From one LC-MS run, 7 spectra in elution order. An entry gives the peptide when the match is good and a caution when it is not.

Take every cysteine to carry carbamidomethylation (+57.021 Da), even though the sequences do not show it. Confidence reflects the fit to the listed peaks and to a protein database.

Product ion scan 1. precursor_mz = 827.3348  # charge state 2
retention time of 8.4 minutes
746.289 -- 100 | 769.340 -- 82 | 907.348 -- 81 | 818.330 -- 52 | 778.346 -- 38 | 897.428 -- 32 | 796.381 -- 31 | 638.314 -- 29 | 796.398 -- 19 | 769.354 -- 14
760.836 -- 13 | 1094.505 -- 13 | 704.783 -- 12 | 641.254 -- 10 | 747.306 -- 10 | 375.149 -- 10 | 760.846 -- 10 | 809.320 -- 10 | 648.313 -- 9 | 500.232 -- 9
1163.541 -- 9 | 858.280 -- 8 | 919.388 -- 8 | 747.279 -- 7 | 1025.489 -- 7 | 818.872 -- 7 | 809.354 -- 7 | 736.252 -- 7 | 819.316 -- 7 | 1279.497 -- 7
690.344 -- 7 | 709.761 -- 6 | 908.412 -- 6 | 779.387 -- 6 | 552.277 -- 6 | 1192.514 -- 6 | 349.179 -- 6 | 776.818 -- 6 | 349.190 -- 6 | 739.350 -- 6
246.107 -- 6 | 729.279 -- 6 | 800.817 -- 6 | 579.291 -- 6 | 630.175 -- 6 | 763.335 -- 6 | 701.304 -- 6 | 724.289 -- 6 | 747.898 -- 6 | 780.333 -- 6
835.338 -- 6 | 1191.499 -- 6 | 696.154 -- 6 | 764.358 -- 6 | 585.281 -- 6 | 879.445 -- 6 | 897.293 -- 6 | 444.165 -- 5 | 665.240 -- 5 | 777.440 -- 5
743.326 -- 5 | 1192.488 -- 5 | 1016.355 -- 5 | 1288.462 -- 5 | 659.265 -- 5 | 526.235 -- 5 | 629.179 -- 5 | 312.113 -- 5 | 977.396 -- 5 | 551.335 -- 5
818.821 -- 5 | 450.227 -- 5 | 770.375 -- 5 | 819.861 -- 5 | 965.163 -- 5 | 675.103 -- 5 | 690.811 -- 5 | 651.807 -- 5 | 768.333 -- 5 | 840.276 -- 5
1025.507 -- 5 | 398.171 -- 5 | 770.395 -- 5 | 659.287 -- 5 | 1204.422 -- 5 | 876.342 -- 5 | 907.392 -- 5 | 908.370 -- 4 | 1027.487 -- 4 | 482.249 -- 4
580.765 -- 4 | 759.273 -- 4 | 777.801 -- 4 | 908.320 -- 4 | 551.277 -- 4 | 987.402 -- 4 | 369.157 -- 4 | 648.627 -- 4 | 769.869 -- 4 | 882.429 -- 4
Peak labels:
b3	246.107
y3	349.179
b4	375.149
b5-H2O	444.165
y4	450.227
y5	551.277
b6	629.179
y6	638.314
b7-H3PO4	659.265
y13(2+)	704.783
y7	739.350
y15(2+)	776.818
precursor-H3PO4(2+)	778.346
y8	796.381
precursor-H2O(2+)	818.330
precursor-NH3(2+)	818.821
precursor-NH3(2+) iso1	819.316
b8-H2O	840.276
b8	858.280
b9-H2O	897.293
y9	897.428
b10	1016.355
y10	1025.489
y11-H3PO4	1094.505
y11	1192.488
b12	1204.422
y12	1279.497
b13-NH3	1288.462
Putative peptide: TGSESS(ph)QTGTSTTSSR (90%); else TGSES(ph)SQTGTSTTSSR (10%)
Intensity explained: 32%
Protein match: Eukaryotic translation initiation factor 4B (EIF4B, P23588)
Order taken from the database: G2-S3, S14-R16

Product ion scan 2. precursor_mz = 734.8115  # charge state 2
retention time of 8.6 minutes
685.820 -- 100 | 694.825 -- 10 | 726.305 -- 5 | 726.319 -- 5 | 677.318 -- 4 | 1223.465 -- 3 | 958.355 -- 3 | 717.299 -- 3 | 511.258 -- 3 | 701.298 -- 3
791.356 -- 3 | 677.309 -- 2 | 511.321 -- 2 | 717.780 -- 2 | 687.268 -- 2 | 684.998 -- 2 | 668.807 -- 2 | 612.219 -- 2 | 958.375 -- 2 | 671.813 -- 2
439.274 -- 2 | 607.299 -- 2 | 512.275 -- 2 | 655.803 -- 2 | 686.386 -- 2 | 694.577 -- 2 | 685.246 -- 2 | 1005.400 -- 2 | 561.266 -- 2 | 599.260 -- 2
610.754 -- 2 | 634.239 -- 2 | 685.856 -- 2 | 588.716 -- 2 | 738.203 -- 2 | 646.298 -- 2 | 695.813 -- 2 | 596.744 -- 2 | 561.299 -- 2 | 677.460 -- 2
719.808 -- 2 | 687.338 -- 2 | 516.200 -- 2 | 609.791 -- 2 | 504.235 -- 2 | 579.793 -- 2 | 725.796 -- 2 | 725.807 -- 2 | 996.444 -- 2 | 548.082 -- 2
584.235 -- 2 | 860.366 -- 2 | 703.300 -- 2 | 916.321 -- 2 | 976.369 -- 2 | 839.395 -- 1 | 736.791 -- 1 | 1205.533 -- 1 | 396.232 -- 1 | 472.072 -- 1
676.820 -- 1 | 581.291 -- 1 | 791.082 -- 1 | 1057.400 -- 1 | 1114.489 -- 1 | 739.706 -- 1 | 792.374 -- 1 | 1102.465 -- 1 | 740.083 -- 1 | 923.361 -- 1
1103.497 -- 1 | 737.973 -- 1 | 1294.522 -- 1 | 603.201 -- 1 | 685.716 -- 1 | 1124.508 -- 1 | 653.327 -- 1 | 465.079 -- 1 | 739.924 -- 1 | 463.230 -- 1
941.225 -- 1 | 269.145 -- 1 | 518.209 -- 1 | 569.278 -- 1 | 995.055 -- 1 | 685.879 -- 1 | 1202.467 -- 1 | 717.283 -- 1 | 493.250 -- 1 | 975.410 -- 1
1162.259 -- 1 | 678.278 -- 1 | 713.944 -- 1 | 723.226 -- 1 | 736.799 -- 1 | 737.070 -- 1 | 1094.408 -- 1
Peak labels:
b3	396.232
b4-H2O	493.250
y4	504.235
b4	511.258
b10(2+)	612.219
precursor-H3PO4(2+)	685.820
y6-NH3	703.300
precursor-H2O(2+)	725.807
precursor-NH3(2+)	726.305
y7	791.356
y8-H3PO4	860.366
y8	958.355
y9-H3PO4	975.410
b9-H3PO4	996.444
b9	1094.408
y10-H3PO4	1103.497
b10	1223.465
Putative peptide: (pyro)-QRKDS(ph)ASEEEAR (75%); else (pyro)-QRKDSAS(ph)EEEAR (25%)
Protein match: Cell growth-regulating nucleolar protein (LYAR, Q9NX58)

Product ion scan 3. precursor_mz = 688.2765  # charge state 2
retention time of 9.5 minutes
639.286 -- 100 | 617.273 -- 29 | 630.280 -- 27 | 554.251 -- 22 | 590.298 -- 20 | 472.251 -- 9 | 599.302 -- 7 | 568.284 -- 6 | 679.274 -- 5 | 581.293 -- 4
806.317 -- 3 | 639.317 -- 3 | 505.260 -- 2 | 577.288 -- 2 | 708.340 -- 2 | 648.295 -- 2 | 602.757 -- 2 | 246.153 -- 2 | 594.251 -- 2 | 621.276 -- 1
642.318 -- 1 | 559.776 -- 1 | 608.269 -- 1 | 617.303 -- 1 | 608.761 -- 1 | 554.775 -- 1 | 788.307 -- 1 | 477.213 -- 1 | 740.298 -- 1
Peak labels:
y2	246.153
y4	472.251
y8(2+)	477.213
y10-H3PO4(2+)	505.260
y10(2+)	554.251
precursor-H3PO4(2+)	639.286
b7-H3PO4	639.317
y6-H3PO4	642.318
precursor-H2O(2+)	679.274
y6	740.298
b8-H3PO4	806.317
Putative peptide: TS(ph)PGGRTS(ph)PEAR (90%)
Intensity explained: 58%
Protein match: Protein bicaudal D homolog 2 (BICD2, Q8TD16)
Order taken from the database: T1-S2, P3-G4, G5-R6, T7-S8, P9-E10, A11-R12

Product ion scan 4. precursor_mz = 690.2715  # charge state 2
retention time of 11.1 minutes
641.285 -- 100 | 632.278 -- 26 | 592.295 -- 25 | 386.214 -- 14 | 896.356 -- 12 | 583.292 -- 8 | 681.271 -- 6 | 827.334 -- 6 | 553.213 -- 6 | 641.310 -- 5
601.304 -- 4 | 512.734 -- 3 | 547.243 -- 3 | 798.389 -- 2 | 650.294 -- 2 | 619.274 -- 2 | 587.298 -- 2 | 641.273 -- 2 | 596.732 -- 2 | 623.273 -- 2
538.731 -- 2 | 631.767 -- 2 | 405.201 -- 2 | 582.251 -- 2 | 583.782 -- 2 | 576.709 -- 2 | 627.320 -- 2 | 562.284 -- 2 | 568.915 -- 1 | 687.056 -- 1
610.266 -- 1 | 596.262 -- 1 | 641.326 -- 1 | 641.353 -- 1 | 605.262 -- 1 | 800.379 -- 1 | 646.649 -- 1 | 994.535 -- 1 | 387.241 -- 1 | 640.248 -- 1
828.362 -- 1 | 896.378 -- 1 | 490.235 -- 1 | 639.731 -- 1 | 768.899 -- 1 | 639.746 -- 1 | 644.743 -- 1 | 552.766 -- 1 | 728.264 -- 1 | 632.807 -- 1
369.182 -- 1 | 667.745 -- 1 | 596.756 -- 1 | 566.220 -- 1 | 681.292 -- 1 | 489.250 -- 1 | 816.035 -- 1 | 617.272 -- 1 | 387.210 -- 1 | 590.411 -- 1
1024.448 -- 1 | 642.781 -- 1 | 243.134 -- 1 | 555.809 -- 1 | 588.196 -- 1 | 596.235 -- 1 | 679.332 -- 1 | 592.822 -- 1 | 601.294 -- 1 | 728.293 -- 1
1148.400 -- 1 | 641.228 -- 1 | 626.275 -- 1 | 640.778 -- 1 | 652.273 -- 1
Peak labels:
y4-NH3	369.182
y4	386.214
y9(2+)	512.734
y10-H3PO4(2+)	547.243
y5	553.213
y10(2+)	596.235
y11(2+)	639.746
y11(2+) iso1	640.248
precursor-H3PO4(2+)	641.285
y6	652.273
precursor-H2O(2+)	681.271
b6	728.264
b7	827.334
b8-H3PO4	896.356
y9	1024.448
b10	1148.400
Putative peptide: TSS(ph)SERVS(ph)PGGR (90%); else TSSS(ph)ERVS(ph)PGGR (5%)
Intensity explained: 53%
Protein match: Echinoderm microtubule-associated protein-like 1 (EML1, O00423)
Order taken from the database: S4-R6, P9-G10, G11-R12

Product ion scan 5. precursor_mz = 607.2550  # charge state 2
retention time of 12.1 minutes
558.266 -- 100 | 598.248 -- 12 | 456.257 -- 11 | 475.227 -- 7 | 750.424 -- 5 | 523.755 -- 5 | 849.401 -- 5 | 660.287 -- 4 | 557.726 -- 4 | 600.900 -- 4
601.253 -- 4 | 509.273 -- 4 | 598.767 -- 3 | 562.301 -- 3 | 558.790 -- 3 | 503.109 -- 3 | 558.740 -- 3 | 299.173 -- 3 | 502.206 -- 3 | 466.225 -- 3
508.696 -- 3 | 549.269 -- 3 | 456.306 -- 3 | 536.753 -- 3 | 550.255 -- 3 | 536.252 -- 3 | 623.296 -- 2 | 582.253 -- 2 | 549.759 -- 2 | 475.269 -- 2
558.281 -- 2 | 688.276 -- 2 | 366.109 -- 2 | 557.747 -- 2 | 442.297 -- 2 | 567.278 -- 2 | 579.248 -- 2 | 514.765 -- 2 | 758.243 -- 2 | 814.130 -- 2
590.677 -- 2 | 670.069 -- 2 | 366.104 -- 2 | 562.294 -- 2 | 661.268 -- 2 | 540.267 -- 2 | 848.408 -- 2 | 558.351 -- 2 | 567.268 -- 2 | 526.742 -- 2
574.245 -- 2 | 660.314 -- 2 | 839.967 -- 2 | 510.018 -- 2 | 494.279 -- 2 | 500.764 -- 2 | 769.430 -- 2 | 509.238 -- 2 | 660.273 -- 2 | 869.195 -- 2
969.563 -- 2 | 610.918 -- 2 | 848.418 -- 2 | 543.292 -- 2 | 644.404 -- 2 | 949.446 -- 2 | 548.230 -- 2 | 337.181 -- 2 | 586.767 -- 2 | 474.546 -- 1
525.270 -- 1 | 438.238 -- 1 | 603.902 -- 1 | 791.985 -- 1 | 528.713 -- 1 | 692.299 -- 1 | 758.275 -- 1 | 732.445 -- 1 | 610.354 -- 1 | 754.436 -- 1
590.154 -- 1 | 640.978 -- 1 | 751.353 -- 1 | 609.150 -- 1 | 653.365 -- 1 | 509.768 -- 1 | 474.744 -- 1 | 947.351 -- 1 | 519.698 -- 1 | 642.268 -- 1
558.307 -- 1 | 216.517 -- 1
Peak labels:
b3	366.104
y4-H2O	438.238
y4	456.257
y8-H2O(2+)	466.225
y8(2+)	475.227
y9(2+)	523.755
y5-H3PO4	525.270
precursor-H3PO4(2+)	558.266
precursor-H2O(2+)	598.248
y6-H3PO4	653.365
b6-H3PO4	660.273
y7-H3PO4	750.424
y6	751.353
b6	758.243
y7	848.408
y8	949.446
Putative peptide: S(ph)PTPKS(ph)PPSR (99%)
Intensity explained: 50%
Protein match: Alpha-parvin (PARVA, Q9NVD7)
Order taken from the database: K5-S6, P7-R10

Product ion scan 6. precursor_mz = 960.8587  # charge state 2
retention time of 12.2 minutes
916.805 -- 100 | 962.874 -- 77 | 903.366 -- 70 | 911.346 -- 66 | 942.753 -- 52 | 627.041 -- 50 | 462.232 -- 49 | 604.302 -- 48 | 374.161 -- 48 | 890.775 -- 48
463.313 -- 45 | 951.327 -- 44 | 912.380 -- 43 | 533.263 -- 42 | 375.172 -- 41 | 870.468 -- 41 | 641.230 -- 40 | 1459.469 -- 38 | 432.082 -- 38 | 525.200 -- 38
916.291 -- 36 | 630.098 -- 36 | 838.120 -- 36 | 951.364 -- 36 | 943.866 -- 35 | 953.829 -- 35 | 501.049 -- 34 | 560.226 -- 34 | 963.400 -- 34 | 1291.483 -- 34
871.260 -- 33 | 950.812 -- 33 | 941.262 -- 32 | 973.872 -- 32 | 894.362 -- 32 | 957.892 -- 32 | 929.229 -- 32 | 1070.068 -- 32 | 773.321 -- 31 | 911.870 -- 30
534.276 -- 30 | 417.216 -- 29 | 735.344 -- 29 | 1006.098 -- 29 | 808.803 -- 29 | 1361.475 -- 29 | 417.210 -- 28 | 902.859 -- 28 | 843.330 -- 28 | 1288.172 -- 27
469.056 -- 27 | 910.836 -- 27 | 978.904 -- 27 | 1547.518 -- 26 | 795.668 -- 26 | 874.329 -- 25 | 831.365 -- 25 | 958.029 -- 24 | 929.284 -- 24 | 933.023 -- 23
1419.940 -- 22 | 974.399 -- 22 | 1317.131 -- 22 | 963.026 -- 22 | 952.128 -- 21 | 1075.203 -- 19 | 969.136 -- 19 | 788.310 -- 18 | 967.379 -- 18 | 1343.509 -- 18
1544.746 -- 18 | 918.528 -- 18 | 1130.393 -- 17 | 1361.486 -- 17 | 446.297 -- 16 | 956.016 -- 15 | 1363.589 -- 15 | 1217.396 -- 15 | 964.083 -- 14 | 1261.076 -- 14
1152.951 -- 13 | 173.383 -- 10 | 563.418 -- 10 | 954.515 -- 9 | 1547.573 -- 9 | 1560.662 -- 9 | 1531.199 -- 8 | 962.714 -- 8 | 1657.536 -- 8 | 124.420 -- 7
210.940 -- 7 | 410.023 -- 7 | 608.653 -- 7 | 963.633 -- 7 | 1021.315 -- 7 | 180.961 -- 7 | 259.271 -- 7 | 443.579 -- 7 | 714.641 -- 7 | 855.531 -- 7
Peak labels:
b4	374.161
y4	462.232
y5	533.263
b6	560.226
y6	604.302
b9-H2O	773.321
precursor-H3PO4(2+)	911.870
precursor-H3PO4(2+) iso1	912.380
y9	963.400
y10	1130.393
y13	1361.486
b15	1459.469
y15	1547.573
b17-H2O	1657.536
Putative peptide: SSAQADSGSS(ph)DDEAASEAR (75%); else SSAQADS(ph)GSSDDEAASEAR (10%); else SSAQADSGS(ph)SDDEAASEAR (5%)
Protein match: Interferon-related developmental regulator 2 (IFRD2, Q12894)

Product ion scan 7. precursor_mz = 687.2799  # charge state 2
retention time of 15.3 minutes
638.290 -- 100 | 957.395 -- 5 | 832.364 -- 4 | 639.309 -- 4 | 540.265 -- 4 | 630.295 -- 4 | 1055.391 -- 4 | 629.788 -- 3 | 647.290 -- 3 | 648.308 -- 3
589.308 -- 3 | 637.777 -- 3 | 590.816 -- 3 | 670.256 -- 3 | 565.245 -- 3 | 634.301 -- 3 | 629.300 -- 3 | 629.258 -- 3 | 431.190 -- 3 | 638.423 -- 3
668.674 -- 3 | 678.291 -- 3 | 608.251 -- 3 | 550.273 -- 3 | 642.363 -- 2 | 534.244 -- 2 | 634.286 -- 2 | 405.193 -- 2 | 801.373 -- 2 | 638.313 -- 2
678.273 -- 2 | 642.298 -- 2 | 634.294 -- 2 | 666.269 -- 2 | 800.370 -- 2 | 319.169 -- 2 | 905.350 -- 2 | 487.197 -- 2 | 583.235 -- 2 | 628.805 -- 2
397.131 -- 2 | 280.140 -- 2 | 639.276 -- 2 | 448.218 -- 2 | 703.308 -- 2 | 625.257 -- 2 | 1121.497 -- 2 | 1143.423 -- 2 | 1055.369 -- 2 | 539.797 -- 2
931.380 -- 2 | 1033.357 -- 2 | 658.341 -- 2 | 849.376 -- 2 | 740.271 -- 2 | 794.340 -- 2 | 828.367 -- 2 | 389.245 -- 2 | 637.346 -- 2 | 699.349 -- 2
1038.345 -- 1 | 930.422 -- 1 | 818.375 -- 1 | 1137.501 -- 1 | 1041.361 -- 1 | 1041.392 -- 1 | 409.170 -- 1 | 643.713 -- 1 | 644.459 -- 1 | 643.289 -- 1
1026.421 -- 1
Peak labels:
y3	319.169
y4-NH3	431.190
y4	448.218
y9(2+)	608.251
y5	634.294
precursor-H3PO4(2+)	638.290
b6-H3PO4	642.298
precursor-H2O(2+)	678.273
y6-H3PO4	703.308
b6	740.271
b7-H3PO4	828.367
y7-H3PO4	832.364
b8-H3PO4	957.395
b8-NH3	1038.345
y8-H2O	1041.361
b8	1055.391
Putative peptide: ASREES(ph)WESGR (95%)
Intensity explained: 53%
Protein match: Putative RNA-binding protein Luc7-like 1 (LUC7L, Q9NQ29)
Order taken from the database: A1-S2, R3-S6, S9-R11

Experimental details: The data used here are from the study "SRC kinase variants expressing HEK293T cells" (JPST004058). Derived from Homo sapiens. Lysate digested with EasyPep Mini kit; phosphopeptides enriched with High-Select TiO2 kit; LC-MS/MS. Conditions of this sample: strain: HEK293T; material: cell lysate; extract: TiO2 phosphopeptide enrichment. The protease here was trypsin.